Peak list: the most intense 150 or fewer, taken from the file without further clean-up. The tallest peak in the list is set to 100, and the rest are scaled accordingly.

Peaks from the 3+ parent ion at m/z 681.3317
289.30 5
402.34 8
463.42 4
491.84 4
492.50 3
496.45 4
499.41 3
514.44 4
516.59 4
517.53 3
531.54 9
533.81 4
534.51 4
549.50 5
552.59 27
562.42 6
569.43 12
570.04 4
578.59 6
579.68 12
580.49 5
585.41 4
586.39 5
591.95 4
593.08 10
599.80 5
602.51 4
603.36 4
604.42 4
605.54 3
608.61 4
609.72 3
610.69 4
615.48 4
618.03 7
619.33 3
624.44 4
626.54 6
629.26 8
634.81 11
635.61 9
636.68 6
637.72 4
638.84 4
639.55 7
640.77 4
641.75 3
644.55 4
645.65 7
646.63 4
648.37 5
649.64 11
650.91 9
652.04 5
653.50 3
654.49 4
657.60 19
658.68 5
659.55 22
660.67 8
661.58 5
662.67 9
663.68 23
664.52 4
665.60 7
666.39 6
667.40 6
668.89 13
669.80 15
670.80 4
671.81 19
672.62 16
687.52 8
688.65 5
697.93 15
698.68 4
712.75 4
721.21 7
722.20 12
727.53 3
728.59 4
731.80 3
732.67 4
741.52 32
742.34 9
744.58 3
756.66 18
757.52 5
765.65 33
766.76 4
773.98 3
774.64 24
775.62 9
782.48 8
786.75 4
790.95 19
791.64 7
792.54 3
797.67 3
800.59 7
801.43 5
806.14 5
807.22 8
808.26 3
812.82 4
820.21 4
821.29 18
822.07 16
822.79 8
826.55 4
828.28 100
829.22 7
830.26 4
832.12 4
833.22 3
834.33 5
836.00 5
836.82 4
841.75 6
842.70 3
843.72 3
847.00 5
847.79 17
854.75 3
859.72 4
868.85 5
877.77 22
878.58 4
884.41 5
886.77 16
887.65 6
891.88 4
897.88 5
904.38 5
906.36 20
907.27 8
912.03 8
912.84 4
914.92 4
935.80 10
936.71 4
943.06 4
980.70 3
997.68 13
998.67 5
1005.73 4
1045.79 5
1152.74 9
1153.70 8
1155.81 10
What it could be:
1. ATPDEANNAISALDGAELGGR	99%
Mods: none
Formula: C83H136N26O34
Monoisotopic mass: 2040.9712 Da
Precursor error: +1.0 ppm
Bond coverage: 10 of 20
Protein: RRM domain-containing protein (SELMODRAFT_15428, D8QNN8)
Protein positions: 167-187
Species: Selaginella moellendorffii
Cleavage: one end was not made by the enzyme
Residues whose order the peaks leave open: A1-T2, P3-I10, S11-A12, G20-R21
Fragment assignments: 289.30 (y3) | 402.34 (y4) | 531.54 (y5) | 569.43 (b12-18^2) | 602.51 (y6) | 659.55 (y7) | 660.67 (y7 13C) | 663.68 (y14-18^2) | 774.64 (y8) | 775.62 (y8 13C) | 877.77 (b18^2) | 906.36 (b19^2) | 935.80 (y19^2) | 997.68 (b10) | 998.67 (b10 13C) | 1045.79 (y11) | 1155.81 (b12)

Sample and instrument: This sample is of Selaginella moellendorffii origin. Experimental condition: run type: fraction series; material: green tissue; extract: native protein extract, size exclusion chromatography; fraction: SEC fraction 26. Protein digestion was performed with trypsin. Analysis was carried out on Orbitrap Fusion Lumos. Fragment tolerance: 0.5 m/z.